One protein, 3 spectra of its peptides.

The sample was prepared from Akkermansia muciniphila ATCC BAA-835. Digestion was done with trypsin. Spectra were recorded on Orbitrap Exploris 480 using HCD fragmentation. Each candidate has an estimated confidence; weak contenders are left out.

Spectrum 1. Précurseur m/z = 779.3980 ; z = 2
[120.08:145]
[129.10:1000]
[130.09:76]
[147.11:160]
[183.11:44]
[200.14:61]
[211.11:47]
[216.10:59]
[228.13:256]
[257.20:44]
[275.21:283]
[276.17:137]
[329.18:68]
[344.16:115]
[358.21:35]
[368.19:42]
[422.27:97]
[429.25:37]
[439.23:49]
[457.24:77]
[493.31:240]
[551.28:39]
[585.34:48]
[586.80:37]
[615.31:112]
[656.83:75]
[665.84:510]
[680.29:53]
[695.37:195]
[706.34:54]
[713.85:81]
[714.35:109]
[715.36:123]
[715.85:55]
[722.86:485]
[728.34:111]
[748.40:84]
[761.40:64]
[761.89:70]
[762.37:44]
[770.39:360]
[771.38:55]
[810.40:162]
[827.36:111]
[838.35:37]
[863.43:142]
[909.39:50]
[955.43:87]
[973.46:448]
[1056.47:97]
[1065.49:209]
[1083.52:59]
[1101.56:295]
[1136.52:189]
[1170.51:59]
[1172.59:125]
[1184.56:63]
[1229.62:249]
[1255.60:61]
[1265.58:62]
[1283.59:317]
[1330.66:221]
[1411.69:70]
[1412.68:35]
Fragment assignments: 147.11 y_1 +K, 275.21 y_2 +K, 422.27 y_3 +F, 493.31 y_4 +A, 695.37 y_6 +SD, 810.40 y_7 +D, 973.46 y_8 +Y, 1101.56 y_9 +K, 551.28 y_9++, 1172.59 y_10 +A, 586.80 y_10++, 1229.62 y_11 +G, 615.31 y_11++, 1330.66 y_12 +T, 665.84 y_12++, 722.86 y_13++ +N, 228.13 b_2 +IN, 329.18 b_3 +T, 457.24 b_5 +GA, 585.34 b_6 +K, 748.40 b_7 +Y, 863.43 b_8 +D, 1065.49 b_10 +SD, 1136.52 b_11 +A, 1283.59 b_12 +F, 1411.69 b_13 +K, 706.34 b_13++, 129.10 y_1-H2O, 130.09 y_1-NH3, 257.20 y_2-H2O, 656.83 y_12-H2O++, 713.85 y_13-H2O++, 714.35 y_13-NH3++, 211.11 b_2-NH3, 368.19 b_4-H2O, 439.23 b_5-H2O, 1265.58 b_12-H2O, 200.14 a_2, 429.25 a_5, 1255.60 a_12, 770.39 prec-H2O++, 216.10 internal NT, 276.17 internal FK, 344.16 internal NTGA, 358.21 internal TGAK, 120.08 Imm-F
Candidates, best first:
1. INTGAKYDSDAFKK [near certain]

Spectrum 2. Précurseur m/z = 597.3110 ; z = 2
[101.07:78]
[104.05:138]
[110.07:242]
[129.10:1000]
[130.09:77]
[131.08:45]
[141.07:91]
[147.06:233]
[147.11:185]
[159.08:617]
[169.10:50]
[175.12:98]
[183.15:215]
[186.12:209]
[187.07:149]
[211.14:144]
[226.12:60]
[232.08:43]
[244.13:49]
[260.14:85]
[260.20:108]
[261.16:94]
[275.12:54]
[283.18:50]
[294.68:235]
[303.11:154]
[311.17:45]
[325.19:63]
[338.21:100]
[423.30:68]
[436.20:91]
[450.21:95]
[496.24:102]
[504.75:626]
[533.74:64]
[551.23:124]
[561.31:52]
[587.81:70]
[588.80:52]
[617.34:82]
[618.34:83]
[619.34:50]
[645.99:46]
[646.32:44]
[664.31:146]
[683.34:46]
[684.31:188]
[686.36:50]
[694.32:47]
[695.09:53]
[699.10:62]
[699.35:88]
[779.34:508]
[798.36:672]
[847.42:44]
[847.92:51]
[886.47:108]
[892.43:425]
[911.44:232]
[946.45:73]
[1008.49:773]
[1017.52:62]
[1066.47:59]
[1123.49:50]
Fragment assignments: 175.12 y_1 +R, 450.21 y_4 +GMS, 684.31 y_6 +SF, 798.36 y_7 +N, 911.44 y_8 +L, 1008.49 y_9 +P, 504.75 y_9++, 186.12 b_2 +GK, 283.18 b_3 +P, 496.24 y_9-NH3++, 169.10 b_2-NH3, 588.80 prec-NH3++, 325.19 internal PLN, 104.05 Imm-M
Candidates, best first:
1. GKPLNSFGMSR [near certain]

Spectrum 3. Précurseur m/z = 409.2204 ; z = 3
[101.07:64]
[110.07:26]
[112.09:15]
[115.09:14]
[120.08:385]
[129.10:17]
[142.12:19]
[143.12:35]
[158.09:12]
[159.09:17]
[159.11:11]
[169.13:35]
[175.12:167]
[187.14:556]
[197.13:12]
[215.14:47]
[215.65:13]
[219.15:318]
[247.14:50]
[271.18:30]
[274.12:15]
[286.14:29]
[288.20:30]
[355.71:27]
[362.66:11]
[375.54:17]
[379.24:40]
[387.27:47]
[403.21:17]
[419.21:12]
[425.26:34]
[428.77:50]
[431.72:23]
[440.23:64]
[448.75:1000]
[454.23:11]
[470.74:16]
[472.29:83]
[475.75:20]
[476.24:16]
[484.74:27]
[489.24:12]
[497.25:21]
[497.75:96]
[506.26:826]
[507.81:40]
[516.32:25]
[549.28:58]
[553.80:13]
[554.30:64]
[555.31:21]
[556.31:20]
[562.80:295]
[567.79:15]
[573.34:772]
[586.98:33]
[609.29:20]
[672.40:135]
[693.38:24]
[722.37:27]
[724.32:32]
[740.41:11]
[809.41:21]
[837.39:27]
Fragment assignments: 175.12 y_1 +R, 288.20 y_2 +I, 425.26 y_3 +H, 554.30 y_4 +E, 355.71 y_5++ +R, 448.75 y_6++ +W, 506.26 y_7++ +D, 562.80 y_8++ +L, 375.54 y_8+++, 215.14 b_2 +TL, 158.09 y_1-NH3, 271.18 y_2-NH3, 693.38 y_5-NH3, 440.23 y_6-NH3++, 497.25 y_7-H2O++, 497.75 y_7-NH3++, 553.80 y_8-H2O++, 197.13 b_2-H2O, 187.14 a_2, 403.21 prec-H2O+++, 609.29 internal WREH, 110.07 Imm-H, 112.09 Imm-R-NH3, 159.09 Imm-W
Candidates, best first:
1. TLDWREHIR [near certain]

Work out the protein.
DNA topoisomerase (ATP-hydrolyzing) (Amuc_1194, B2URD4).

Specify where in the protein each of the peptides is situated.
TLDWREHIR (10-18), INTGAKYDSDAFKK (92-105), GKPLNSFGMSR (434-444).

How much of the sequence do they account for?
The peptides cover 34 of the 613 residues, i.e. 6%.